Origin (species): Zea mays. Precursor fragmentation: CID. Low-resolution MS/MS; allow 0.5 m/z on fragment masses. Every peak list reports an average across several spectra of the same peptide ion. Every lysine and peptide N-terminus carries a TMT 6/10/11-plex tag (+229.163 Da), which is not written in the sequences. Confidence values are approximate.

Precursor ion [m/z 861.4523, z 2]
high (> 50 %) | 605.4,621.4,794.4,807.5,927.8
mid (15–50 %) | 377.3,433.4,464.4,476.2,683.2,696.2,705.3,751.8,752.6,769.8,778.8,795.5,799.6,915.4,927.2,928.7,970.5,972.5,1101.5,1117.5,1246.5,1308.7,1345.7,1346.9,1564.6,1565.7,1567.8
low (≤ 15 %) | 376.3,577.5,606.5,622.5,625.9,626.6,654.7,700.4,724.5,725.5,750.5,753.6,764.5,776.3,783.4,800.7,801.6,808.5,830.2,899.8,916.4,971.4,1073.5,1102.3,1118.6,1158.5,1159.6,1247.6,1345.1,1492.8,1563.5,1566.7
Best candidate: FVEFYGEGMGK (99%)
Modified residues: only the fixed ones
Calculated mass: 1720.8900 Da
Explained intensity: 48%
Ions assigned:
  376.3 y1
  433.4 y2
  621.4 y4
  750.5 y5
  807.5 y6
  970.5 y7
  1117.5 y8
  1246.5 y9
  1345.7 y10
  377.3 b1
  476.2 b2
  605.4 b3
  752.6 b4
  915.4 b5
  972.5 b6
  1101.5 b7
  1158.5 b8
  577.5 a3
  724.5 a4
  606.5 b3 isotope
  622.5 y4 isotope
  753.6 b4 isotope
  808.5 y6 isotope
  916.4 b5 isotope
  971.4 y7 isotope
  1102.3 b7 isotope
  1118.6 y8 isotope
  1247.6 y9 isotope